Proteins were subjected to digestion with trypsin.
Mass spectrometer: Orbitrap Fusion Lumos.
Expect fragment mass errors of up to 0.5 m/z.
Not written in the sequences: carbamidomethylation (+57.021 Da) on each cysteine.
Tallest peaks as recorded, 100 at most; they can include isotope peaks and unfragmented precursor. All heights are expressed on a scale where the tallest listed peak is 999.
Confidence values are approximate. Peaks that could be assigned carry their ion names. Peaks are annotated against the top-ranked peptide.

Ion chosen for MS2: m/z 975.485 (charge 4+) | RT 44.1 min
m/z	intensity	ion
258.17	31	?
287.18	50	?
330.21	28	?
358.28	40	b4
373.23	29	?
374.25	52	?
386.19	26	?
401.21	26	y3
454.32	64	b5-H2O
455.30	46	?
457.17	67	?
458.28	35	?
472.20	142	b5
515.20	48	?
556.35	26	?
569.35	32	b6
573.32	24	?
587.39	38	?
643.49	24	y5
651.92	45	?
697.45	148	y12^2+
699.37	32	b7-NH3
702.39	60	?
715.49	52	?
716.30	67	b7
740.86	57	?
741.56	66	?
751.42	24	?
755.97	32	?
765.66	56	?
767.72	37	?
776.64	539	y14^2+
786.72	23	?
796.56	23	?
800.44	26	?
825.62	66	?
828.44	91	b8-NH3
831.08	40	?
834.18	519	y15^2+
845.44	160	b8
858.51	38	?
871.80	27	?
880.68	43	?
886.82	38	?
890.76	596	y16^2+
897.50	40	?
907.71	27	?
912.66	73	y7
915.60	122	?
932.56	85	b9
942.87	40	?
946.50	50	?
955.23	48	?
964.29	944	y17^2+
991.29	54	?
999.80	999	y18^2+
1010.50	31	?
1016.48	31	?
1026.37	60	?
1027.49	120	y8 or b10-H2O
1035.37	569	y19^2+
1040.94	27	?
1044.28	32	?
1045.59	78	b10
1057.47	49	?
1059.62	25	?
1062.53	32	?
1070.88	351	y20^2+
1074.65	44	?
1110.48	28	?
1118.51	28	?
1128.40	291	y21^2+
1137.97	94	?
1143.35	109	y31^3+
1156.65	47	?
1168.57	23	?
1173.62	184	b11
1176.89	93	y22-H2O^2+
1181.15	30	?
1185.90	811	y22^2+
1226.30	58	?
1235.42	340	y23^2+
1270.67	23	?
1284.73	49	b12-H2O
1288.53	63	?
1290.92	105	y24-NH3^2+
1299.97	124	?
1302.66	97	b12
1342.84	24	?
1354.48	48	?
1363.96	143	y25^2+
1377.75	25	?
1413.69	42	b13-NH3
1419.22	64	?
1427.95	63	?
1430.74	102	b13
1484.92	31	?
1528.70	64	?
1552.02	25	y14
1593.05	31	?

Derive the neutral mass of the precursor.
The value is 3897.911 Da, the product of (m/z − 1.00728) and 4.

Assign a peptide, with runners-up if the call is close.
TGQANPFESLQEQVDDAAAFLDASPGVLDRLKNPER, near certain

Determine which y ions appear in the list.
y3, y5, y7, y12, y14, y15, y16, y17, y18, y19, y20, y21, y22, y23, y25 and y31.

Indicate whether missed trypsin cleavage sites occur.
2 missed: after R30 and K32.

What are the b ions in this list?
b4, b5, b6, b7, b8, b9, b10, b11, b12 and b13.